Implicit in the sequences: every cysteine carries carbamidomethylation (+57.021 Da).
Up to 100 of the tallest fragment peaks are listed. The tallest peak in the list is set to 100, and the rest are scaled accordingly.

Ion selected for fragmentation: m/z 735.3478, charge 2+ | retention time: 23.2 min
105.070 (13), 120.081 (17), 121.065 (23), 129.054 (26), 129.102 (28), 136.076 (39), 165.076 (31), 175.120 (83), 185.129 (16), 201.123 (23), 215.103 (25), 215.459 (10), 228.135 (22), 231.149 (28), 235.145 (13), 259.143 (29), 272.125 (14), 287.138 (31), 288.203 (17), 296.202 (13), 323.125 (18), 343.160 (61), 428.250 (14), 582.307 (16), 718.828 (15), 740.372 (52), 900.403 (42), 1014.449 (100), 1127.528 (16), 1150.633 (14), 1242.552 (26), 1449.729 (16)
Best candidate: AGVDINCGTYMLR
Conf.: very high, 99%
Runners-up: none close
Modified residues: only the fixed ones | Molecular formula: C61H100N18O20S2 | Error: +0.5 ppm | Share of listed intensity explained: 58% | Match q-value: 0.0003
Labelled peaks: 136.076 = imm. Y | 175.120 = y1 | 215.103 = internal VD | 228.135 = b3 | 272.125 = internal GVD | 288.203 = y2 | 343.160 = b4 | 582.307 = y4 | 740.372 = y6 | 900.403 = y7 | 1014.449 = y8 | 1127.528 = y9 | 1242.552 = y10

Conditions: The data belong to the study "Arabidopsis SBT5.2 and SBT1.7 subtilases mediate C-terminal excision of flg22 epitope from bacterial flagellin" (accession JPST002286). Experimental condition: organism: Arabidopsis thaliana; strain: Columbia; material: native 2D gel piece of submerged culture medium; genotype: wild type; medium: B5 liquid medium with 1% sucrose; extract: in-gel Lys-C/trypsin digest; in-gel activity: highest active spot. The peptides come from proteins digested with trypsin. Instrument: Q Exactive (fragmentation by HCD).